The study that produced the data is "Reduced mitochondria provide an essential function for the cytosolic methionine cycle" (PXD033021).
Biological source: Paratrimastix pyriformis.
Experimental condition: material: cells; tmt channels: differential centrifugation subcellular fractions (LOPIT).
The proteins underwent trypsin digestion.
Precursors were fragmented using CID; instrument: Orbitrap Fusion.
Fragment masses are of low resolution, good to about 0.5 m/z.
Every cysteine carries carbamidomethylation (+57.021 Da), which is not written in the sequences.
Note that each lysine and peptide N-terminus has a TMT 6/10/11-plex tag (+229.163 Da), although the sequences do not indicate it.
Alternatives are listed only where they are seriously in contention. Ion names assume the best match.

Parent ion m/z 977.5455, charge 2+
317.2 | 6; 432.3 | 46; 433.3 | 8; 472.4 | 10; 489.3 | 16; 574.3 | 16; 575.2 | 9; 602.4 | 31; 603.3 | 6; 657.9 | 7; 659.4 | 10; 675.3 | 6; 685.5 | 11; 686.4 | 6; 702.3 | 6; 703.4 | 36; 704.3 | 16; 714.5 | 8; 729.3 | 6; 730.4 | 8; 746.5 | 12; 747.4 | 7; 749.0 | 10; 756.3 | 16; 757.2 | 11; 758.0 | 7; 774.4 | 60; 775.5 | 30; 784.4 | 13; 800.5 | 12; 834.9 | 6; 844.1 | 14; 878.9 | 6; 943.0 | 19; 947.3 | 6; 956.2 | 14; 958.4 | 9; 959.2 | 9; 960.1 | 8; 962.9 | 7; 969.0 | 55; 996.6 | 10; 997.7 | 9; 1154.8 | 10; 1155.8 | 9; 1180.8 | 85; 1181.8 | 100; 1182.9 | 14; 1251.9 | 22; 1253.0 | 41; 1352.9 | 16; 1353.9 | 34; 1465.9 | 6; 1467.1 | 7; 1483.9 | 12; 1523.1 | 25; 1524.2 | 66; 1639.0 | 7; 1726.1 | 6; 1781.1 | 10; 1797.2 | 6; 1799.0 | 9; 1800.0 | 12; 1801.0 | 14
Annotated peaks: 472.4 [y4], 729.3 [y6], 800.5 [y7], 996.6 [y9], 1180.8 [y11], 1251.9 [y12], 1352.9 [y13], 1523.1 [y15], 317.2 [b1], 432.3 [b2], 489.3 [b3], 602.4 [b4], 703.4 [b5], 774.4 [b6], 958.4 [b8], 1154.8 [b10], 1353.9 [b12], 685.5 [b5-18], 756.3 [b6-18], 574.3 [a4], 675.3 [a5], 746.5 [a6], 1639.0 [a15], 433.3 [b2 M+1], 603.3 [b4 M+1], 704.3 [b5 M+1], 775.5 [b6 M+1], 1155.8 [b10 M+1]
Putative IDs:
1. SN(deam)GLTAPSPVAQEALLR (prob. 0.98)
Chemical formula: C82[13C]4H145N22[15N]O28 | Theoretical neutral mass: 1953.0734 Da | Precursor error: +1.6 ppm | Explained intensity: 51% | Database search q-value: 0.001 | Species: Paratrimastix pyriformis | Neutral mass: 1953.076 Da | Residues whose order the peaks leave open: P7-S8, P9-V10, A14-R17